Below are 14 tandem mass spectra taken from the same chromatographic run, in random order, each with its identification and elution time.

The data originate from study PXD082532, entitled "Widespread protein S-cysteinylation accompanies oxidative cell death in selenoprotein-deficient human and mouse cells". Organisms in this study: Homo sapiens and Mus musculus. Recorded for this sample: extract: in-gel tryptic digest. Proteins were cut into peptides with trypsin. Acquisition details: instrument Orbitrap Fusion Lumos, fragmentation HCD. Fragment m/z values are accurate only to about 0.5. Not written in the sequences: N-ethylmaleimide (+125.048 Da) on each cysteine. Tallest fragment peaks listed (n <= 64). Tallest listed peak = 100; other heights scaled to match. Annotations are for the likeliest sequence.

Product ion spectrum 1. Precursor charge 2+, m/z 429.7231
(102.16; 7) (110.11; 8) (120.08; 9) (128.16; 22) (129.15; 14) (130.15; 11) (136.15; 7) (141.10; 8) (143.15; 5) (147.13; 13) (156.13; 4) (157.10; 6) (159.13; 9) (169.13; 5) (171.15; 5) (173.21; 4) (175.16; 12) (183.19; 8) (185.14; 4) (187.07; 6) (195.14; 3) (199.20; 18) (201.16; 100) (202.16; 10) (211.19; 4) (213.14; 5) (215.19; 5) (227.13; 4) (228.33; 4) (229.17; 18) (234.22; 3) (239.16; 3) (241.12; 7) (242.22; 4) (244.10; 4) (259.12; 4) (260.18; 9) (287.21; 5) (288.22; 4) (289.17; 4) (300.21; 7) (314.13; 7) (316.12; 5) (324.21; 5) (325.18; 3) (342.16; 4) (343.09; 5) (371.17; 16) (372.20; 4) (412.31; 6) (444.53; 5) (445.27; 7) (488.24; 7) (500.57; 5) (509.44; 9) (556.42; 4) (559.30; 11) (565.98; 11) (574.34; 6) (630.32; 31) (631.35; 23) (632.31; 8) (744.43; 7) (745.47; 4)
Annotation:
ion	m/z
y1	147.13
a2	201.16
b2-18	211.19
b2	229.17
y2	260.18
b3	300.21
b4	371.17
y3	488.24
y4	559.30
y5	630.32
Call: DLAACIK (prob. 98%)
Eluted at 54.6 min

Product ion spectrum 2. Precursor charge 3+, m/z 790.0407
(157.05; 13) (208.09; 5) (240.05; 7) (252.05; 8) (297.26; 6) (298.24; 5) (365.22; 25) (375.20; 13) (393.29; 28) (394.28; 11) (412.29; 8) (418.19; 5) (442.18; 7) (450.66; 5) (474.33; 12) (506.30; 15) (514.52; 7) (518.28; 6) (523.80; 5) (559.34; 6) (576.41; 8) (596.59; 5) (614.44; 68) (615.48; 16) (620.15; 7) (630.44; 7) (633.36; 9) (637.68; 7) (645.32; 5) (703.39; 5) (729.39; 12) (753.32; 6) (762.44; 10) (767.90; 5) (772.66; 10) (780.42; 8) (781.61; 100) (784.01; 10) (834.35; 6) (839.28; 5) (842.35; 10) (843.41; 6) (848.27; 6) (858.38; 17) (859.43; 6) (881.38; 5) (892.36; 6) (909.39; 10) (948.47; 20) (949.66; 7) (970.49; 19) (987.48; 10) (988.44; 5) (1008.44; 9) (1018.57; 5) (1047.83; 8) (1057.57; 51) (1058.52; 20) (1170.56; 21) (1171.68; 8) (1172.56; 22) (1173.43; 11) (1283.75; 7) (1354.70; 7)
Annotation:
ion	m/z
b2-18	240.05
y3	375.20
y4	474.33
y6	630.44
b5-18	633.36
b6-18	762.44
b6	780.42
parent-18^3+	784.01
y7	858.38
a7	881.38
b7-17	892.36
b7	909.39
y8-17	970.49
y8	987.48
b8	1008.44
y10	1172.56
y10 isotope	1173.43
Call: EKM[+15.9949]FVEEVSTGQECGVVLDK (prob. 99%)
Eluted at 73.7 min

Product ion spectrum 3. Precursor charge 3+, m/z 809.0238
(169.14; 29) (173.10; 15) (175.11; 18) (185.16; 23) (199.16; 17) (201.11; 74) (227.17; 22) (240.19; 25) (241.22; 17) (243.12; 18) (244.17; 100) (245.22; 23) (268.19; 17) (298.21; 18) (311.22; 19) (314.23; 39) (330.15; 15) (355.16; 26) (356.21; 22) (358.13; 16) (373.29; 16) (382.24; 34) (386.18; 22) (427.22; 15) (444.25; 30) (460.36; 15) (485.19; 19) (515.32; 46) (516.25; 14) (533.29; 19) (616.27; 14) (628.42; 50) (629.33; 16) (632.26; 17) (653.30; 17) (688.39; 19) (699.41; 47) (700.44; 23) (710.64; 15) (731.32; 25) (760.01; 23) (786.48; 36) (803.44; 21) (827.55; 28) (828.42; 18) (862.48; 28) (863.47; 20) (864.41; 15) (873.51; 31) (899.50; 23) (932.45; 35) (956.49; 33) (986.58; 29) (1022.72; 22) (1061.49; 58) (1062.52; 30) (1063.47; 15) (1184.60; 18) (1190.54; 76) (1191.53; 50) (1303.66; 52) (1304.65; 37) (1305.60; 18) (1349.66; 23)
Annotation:
ion	m/z
y2-17	227.17
y2	244.17
b4	311.22
y3-18	355.16
y3	373.29
b5	382.24
y4-17	427.22
y4	444.25
y5	515.32
y5 isotope	516.25
y6	628.42
y6 isotope	629.33
y7	699.41
y7 isotope	700.44
parent-18^3+	803.44
y8	827.55
y8 isotope	828.42
b16^2+	899.50
y9	956.49
y17^2+	1022.72
y10	1184.60
Call: AAAPAPEEEMDECEQALAAEPK (prob. 99%)
Eluted at 89.6 min

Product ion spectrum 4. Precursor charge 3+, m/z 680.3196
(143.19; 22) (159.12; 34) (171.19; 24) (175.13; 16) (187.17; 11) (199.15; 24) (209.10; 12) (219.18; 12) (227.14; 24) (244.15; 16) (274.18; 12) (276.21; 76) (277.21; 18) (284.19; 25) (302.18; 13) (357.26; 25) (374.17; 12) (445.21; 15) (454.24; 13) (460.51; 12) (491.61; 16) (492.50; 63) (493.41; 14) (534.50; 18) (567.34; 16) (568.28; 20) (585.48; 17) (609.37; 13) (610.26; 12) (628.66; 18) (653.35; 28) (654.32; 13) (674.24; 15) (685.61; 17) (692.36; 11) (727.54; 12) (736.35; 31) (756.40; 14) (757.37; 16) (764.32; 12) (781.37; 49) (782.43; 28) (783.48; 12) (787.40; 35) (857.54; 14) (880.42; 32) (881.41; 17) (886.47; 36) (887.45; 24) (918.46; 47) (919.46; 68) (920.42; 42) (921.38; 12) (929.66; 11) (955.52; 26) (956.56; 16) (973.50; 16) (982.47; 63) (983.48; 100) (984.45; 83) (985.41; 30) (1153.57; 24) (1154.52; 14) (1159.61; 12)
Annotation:
ion	m/z
immonium W	159.12
y1	175.13
b3^2+	187.17
y4	653.35
y4 isotope	654.32
b5	674.24
y5-17	764.32
y5	781.37
y5 isotope	782.43
b6	787.40
y6	880.42
y6 isotope	881.41
b7	886.47
b7 isotope	887.45
b8-18	955.52
b8-18 isotope	956.56
b8	973.50
y8	1153.57
y8 isotope	1154.52
b9	1159.61
Call: TRDDWLVSWVQSYCR (prob. 99%)
Eluted at 111.9 min

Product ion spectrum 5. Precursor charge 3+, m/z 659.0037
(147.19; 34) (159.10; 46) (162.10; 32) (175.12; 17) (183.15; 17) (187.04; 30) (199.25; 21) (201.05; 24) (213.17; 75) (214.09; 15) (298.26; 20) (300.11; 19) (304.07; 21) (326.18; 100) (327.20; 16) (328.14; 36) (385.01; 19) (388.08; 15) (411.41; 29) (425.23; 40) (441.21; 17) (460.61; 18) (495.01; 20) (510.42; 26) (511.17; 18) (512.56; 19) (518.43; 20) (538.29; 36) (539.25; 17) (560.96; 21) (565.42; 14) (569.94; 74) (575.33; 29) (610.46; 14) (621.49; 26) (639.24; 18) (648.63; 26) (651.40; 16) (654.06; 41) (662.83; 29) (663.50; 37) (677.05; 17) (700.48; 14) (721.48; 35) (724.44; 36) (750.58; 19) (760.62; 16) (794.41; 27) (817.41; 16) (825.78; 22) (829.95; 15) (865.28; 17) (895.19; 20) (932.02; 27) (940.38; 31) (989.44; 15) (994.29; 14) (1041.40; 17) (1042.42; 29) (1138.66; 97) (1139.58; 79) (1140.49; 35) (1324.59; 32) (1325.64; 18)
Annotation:
ion	m/z
y1	147.19
immonium W	159.10
a2	183.15
a3	298.26
b3	326.18
b9^2+	518.43
b5	538.29
b5 isotope	539.25
y9-18^2+	560.96
y9^2+	569.94
y5	575.33
y15^3+	621.49
b6	651.40
y10^2+	662.83
y13^2+	825.78
b14^2+	865.28
y7	940.38
y8	1041.40
y9	1138.66
y9 isotope	1139.58
y10	1324.59
y10 isotope	1325.64
Call: IPDIVLWPTCHDDVVK (prob. 98%)
Eluted at 101.3 min

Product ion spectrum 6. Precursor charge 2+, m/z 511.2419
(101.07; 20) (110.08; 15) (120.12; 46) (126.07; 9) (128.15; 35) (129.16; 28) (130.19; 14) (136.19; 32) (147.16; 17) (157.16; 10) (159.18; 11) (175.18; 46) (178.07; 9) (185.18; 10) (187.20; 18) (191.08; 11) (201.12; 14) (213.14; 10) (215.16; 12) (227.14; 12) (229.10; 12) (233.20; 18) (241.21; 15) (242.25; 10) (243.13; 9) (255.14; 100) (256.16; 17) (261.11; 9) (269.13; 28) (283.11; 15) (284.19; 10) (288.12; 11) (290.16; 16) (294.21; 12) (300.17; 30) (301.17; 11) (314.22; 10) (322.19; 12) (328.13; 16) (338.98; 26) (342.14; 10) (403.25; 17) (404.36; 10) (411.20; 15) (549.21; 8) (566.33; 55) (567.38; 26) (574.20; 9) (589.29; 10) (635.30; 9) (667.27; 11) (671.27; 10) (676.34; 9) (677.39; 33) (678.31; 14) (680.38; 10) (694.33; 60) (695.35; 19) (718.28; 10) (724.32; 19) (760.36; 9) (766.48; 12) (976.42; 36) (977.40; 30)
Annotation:
ion	m/z
immonium Y	136.19
y1-18	157.16
y1	175.18
a1	201.12
y2	290.16
a2	300.17
b2	328.13
y3	403.25
y4	566.33
y4 isotope	567.38
y5-18	676.34
y5	694.33
y5 isotope	695.35
Call: CVQYLDR (prob. 98%)
Eluted at 78.8 min

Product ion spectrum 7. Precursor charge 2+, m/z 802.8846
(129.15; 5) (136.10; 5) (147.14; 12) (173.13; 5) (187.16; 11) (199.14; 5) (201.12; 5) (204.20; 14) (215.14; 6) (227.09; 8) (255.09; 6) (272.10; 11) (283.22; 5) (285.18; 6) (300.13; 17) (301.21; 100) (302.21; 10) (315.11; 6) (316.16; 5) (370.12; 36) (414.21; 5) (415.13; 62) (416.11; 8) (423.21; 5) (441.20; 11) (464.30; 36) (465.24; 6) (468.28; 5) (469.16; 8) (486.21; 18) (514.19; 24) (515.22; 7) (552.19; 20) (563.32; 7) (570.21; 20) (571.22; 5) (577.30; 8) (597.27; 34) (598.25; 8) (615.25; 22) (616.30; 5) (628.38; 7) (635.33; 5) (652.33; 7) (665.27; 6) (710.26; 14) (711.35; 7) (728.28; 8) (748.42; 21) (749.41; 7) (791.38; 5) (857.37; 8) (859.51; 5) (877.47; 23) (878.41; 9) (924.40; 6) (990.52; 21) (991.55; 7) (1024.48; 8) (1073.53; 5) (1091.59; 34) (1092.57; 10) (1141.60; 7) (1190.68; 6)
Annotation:
ion	m/z
y1-18	129.15
immonium Y	136.10
y1	147.14
y2-17	187.16
a1	201.12
y2	204.20
a2	272.10
y3-18	283.22
b2	300.13
y3	301.21
b3	415.13
b3 isotope	416.11
y4	464.30
y4 isotope	465.24
a4	486.21
b4	514.19
b4 isotope	515.22
y5	563.32
b5-18	597.27
b5-18 isotope	598.25
b5	615.25
b5 isotope	616.30
b6-18	710.26
b6	728.28
y7	748.42
y7 isotope	749.41
b7	857.37
y8-18	859.51
y8	877.47
y8 isotope	878.41
y9	990.52
y9 isotope	991.55
b9-18	1024.48
y10-18	1073.53
y10	1091.59
y10 isotope	1092.57
b10	1141.60
y11	1190.68
Call: CADVTLEGQVYPGK (prob. 99%)
Eluted at 76.0 min

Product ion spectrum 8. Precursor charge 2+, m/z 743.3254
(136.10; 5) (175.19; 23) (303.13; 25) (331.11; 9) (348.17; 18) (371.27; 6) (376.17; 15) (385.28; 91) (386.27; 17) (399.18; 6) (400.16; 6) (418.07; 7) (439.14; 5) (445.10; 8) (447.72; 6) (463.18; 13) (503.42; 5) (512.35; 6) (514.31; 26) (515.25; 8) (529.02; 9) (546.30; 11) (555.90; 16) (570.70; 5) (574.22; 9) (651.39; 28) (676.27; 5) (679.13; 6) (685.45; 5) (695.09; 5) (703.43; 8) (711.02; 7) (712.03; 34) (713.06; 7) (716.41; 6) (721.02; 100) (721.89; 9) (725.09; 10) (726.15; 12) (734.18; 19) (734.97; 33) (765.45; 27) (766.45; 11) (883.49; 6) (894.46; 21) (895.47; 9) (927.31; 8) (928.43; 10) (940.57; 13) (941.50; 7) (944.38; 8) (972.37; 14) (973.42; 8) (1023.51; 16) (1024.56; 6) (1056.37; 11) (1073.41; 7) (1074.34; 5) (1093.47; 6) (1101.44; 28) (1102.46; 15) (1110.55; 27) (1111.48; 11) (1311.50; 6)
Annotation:
ion	m/z
y1	175.19
a2	348.17
b2	376.17
y3	385.28
y3 isotope	386.27
b3-18	445.10
y7^2+	447.72
b3	463.18
y8-18^2+	503.42
y8^2+	512.35
y4	514.31
y4 isotope	515.25
y9^2+	555.90
b4-18	574.22
y5	651.39
parent-18^2+	734.18
y6	765.45
y6 isotope	766.45
y7	894.46
y7 isotope	895.47
a7	944.38
b7	972.37
b7 isotope	973.42
y8	1023.51
y8 isotope	1024.56
a8	1073.41
y9-17	1093.47
b8	1101.44
b8 isotope	1102.46
y9	1110.55
y9 isotope	1111.48
b10	1311.50
Call: CFSEENHEPLR (prob. 99%)
Eluted at 49.1 min

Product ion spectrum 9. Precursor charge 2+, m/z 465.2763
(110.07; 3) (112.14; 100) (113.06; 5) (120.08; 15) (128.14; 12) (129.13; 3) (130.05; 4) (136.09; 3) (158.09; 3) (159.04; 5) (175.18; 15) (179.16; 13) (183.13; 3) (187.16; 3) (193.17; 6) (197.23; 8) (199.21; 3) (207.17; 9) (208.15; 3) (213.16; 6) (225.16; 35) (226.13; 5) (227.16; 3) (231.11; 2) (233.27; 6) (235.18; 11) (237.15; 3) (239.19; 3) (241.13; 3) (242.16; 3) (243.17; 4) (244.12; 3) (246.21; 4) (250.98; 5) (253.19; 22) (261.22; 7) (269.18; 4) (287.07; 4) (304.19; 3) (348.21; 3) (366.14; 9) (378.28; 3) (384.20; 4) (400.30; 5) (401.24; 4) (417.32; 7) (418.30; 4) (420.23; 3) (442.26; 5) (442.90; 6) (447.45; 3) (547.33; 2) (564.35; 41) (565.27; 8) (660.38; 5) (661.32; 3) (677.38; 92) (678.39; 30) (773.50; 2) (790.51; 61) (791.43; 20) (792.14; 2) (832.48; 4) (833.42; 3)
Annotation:
ion	m/z
a1	112.14
immonium F	120.08
y1-17	158.09
y1	175.18
a2	225.16
b2-18	235.18
b2	253.19
y2	304.19
b3-18	348.21
b3	366.14
y3-17	400.30
y3	417.32
y4-17	547.33
y4	564.35
y4 isotope	565.27
y5-17	660.38
y5	677.38
y5 isotope	678.39
y6-17	773.50
y6	790.51
y6 isotope	791.43
Call: [+42.0106]-PLLFLER (prob. 99%)
Eluted at 106.5 min

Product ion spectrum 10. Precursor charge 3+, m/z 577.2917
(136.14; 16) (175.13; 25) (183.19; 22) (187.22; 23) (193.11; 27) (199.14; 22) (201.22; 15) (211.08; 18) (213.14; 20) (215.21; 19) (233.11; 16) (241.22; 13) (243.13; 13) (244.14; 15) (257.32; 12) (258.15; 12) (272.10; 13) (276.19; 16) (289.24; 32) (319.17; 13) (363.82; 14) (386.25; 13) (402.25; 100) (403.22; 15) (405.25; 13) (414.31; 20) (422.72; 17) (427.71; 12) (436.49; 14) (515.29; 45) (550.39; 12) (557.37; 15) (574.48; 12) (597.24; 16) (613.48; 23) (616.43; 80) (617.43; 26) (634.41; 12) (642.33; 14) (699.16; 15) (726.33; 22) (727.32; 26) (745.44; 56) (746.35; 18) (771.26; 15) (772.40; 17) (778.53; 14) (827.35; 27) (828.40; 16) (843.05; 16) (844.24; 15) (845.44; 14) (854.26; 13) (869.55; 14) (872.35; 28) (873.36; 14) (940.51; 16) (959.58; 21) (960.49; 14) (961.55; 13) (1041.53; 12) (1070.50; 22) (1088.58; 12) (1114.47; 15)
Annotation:
ion	m/z
immonium Y	136.14
y1	175.13
y4^2+	258.15
y2-17	272.10
y2	289.24
b5^2+	386.25
y3	402.25
y3 isotope	403.22
b6-18^2+	427.71
y4	515.29
y10^2+	613.48
y5	616.43
y5 isotope	617.43
b4	642.33
y6	745.44
y6 isotope	746.35
b5	771.26
b12^2+	778.53
b6	872.35
b6 isotope	873.36
y8	959.58
y8 isotope	960.49
y9	1088.58
b8	1114.47
Call: CYLHETLETIINR (prob. 99%)
Eluted at 103.0 min

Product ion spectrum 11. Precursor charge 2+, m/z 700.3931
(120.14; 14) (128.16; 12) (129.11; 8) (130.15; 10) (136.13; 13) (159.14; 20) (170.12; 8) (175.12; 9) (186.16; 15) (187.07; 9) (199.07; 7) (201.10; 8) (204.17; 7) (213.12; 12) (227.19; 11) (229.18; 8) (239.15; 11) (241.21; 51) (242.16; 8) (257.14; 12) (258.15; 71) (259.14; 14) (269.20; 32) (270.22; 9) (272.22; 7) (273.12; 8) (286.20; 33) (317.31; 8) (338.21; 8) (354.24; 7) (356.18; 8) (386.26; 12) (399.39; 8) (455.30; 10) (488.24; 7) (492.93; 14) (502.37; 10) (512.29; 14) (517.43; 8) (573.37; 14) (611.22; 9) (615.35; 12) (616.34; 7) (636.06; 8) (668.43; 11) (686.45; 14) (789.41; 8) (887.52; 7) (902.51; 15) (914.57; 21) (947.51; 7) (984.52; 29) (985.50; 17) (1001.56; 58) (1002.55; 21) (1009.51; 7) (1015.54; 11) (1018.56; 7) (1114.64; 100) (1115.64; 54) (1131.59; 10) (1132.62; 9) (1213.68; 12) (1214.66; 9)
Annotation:
ion	m/z
y1	175.12
a2	258.15
b2	286.20
b3	399.39
y4	502.37
y5	573.37
y6-18	668.43
y6	686.45
y7	914.57
y8-17	984.52
y8-17 isotope	985.50
y8	1001.56
y8 isotope	1002.55
y9	1114.64
y9 isotope	1115.64
y10	1213.68
y10 isotope	1214.66
Call: WVLSCLATLLR (prob. 99%)
Eluted at 124.4 min

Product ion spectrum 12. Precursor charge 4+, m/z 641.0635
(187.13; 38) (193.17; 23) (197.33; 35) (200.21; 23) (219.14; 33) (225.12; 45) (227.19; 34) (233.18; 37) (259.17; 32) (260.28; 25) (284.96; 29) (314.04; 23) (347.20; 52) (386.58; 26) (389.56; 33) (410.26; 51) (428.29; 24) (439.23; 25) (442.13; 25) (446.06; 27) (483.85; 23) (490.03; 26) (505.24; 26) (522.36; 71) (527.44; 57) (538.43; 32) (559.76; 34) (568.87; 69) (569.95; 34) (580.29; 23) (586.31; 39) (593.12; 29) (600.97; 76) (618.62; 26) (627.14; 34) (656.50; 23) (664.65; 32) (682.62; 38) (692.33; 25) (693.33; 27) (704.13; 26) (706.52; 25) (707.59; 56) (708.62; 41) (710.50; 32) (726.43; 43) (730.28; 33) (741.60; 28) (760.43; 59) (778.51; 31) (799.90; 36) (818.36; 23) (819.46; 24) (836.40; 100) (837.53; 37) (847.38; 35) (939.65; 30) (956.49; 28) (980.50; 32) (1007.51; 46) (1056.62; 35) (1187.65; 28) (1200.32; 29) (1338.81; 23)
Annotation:
ion	m/z
y3	347.20
y4-18	428.29
b8^2+	527.44
b9^2+	600.97
y6	707.59
b5	726.43
b12^2+	778.51
y7-18	818.36
y7-17	819.46
y7	836.40
y7 isotope	837.53
Call: M[+15.9949]YDYHVLDM[+15.9949]IELGIENFVSLK (prob. 99%)
Eluted at 126.1 min

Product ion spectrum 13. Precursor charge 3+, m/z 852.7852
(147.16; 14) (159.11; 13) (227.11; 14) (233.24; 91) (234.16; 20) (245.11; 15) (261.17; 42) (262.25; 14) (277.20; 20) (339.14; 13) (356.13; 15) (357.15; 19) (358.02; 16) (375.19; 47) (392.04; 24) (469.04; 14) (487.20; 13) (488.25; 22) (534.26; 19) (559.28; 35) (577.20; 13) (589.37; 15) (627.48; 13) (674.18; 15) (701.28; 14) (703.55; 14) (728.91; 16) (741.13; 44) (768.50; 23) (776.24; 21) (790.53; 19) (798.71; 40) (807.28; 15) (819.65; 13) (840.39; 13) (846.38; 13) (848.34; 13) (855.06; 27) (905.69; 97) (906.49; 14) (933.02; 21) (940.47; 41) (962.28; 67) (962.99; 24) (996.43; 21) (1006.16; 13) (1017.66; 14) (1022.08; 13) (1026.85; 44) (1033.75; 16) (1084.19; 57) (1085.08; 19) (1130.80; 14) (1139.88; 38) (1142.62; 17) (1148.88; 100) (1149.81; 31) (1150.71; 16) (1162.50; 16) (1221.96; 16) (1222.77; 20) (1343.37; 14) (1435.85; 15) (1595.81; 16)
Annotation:
ion	m/z
y1	147.16
a2	233.24
b2	261.17
y2-18	357.15
y2	375.19
b4-18	487.20
y3	488.25
y4	559.28
y10^2+	627.48
y12^2+	741.13
y13^2+	798.71
b7	848.34
y14^2+	855.06
y15^2+	905.69
y16^2+	962.28
y8	996.43
y17-18^2+	1017.66
y17^2+	1026.85
y18^2+	1084.19
y19^2+	1148.88
y20^2+	1221.96
y13	1595.81
Call: LFEDELTLDNLTRPQLVALCK (prob. 99%)
Eluted at 110.5 min

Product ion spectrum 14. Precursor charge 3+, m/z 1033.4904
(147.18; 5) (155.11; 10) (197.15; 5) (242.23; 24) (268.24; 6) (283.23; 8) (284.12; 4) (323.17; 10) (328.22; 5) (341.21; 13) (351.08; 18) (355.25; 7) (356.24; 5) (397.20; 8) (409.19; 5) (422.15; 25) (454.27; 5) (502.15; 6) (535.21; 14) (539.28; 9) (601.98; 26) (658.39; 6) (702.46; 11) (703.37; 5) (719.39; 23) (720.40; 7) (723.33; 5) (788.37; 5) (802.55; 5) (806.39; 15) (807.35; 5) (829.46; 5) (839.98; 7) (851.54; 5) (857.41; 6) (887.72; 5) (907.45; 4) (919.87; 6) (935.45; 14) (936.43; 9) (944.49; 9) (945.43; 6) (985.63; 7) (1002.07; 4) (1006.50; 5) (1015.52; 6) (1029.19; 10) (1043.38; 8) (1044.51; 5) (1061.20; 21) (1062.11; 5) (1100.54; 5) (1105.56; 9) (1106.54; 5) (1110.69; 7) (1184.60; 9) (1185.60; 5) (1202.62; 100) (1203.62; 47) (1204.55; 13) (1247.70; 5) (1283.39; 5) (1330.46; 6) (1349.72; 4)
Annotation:
ion	m/z
y1	147.18
b3	242.23
b4-18	323.17
y3-18	328.22
b4	341.21
b5	454.27
y11^2+	601.98
y12^2+	658.39
y6	719.39
y6 isotope	720.40
y7-18	788.37
y15^2+	802.55
y7	806.39
y7 isotope	807.35
b7	829.46
b15-18^2+	839.98
y8	935.45
y8 isotope	936.43
b8	944.49
b8 isotope	945.43
a9	1015.52
b9	1043.38
b9 isotope	1044.51
b10	1100.54
y10	1105.56
y10 isotope	1106.54
y11-18	1184.60
y11	1202.62
y11 isotope	1203.62
b11	1247.70
Call: AAVVLCM[+15.9949]DVGFTM[+15.9949]SNSIPGIESPFEQAK (prob. 99%)
Eluted at 108.2 min